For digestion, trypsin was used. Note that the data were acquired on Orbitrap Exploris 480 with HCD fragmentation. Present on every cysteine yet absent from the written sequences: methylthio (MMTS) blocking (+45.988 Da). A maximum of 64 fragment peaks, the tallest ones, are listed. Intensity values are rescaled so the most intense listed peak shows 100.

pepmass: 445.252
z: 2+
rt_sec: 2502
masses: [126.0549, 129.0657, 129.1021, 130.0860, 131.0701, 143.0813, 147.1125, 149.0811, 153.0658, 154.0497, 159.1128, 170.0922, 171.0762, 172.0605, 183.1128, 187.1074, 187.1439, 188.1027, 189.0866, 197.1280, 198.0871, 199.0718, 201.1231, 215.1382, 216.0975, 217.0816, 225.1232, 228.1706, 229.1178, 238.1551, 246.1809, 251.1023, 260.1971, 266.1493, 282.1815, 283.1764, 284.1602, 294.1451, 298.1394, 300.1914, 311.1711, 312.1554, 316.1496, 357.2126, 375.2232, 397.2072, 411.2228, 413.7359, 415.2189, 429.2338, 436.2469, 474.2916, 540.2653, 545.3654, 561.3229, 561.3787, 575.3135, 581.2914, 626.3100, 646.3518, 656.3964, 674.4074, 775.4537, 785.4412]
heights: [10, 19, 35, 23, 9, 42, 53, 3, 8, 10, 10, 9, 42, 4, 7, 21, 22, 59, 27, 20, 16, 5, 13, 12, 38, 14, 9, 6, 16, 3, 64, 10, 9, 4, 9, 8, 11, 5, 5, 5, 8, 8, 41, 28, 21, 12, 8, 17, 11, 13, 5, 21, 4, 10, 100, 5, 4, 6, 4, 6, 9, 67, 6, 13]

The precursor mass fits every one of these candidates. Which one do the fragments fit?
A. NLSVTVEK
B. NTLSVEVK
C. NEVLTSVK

B (NTLSVEVK). The b and y ion matches total 3 for A, 8 for B and 3 for C.

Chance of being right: 99%
Labelled peaks: y5 = 561.3229, y6 = 674.4074, y2 = 246.1809, a2 = 188.1027, y1 = 147.1125, internal SVE = 316.1496, b2 = 216.0975, y1-H2O = 129.1021, y3-H2O = 357.2126, y1-NH3 = 130.0860, internal TL-CO = 187.1439, internal SV = 187.1074, y3 = 375.2232, y4 = 474.2916, internal TL-H2O = 197.1280, b2-H2O = 198.0871, internal VE = 229.1178, internal LS = 201.1231, internal LSVE = 429.2338, internal TL = 215.1382, internal SVEV = 415.2189, internal SV-CO = 159.1128, y6-H2O = 656.3964, internal LSV-H2O = 282.1815, b3-NH3 = 312.1554, b3-H2O = 311.1711, internal LS-H2O = 183.1128, y7 = 775.4537, y2-H2O = 228.1706, b2-NH3 = 199.0718, internal SVE-H2O = 298.1394, internal LSV = 300.1914, p-H2O²⁺ = 436.2469, b6-H2O = 626.3100